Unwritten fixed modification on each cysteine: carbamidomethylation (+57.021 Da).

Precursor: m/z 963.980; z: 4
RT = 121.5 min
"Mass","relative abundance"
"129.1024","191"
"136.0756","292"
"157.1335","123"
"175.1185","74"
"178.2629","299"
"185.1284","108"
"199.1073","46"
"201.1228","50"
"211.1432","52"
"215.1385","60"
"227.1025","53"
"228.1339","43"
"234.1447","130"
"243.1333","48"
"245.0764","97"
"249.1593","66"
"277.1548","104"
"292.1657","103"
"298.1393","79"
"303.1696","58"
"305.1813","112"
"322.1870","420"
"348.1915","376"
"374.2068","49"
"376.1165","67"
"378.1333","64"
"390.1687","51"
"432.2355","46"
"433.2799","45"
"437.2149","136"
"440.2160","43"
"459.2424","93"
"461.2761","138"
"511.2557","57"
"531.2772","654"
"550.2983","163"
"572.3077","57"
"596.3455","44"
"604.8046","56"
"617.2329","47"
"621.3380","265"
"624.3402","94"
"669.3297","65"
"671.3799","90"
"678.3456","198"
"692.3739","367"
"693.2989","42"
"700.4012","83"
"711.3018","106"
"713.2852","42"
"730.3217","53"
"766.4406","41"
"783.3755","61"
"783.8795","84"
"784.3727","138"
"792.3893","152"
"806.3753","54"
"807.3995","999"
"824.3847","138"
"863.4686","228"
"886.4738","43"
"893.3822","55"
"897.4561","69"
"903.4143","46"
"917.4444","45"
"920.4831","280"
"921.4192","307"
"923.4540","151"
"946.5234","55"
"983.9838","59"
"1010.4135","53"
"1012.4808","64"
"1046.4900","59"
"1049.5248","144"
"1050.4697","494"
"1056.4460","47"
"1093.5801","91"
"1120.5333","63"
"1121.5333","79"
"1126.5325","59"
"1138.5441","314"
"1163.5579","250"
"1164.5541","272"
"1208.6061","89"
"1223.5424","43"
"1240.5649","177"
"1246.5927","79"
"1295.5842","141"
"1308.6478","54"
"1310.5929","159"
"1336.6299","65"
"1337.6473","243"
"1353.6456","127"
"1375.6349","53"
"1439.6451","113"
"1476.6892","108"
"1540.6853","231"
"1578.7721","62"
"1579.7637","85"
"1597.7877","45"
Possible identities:
- VEIAFLFRAIYLYCLDNNITEMLEENFPEASK (prob. 0.90)
PTMs: only the fixed ones
Share of listed intensity explained: 27%
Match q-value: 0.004
From protein: Condensin complex subunit 3 (YCG1, Q06680)
Observed mass: 3851.891 Da
Peptide ends: one end was not made by the enzyme
Order not shown by the fragments: V1-M22, P28-E29, S31-K32
Marked peaks:
- 531.28: y5
- 1050.47: y9
- 348.19: int. AIY
- 136.08: Imm-Y
- 1164.55: y10 isotope
- 1163.56: y10
- 678.35: y6
- 129.10: y1-H2O
- 792.39: y7
- 461.28: int. AIYL
- 234.14: y2
- 305.18: y3
- 1579.76: b26-NH3++
- 298.14: int. PEA
- 201.12: a2
- 903.41: y8-H2O
- 440.22: int. YLY

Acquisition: Sample from Saccharomyces cerevisiae. Recorded for this sample: material: recombinant full-length Sgo1 with condensin holo-complex; treatment: BS3 crosslinking; extract: gel band, GluC then trypsin digest. Proteins were digested with trypsin. Instrument for these spectra: Orbitrap Fusion Lumos.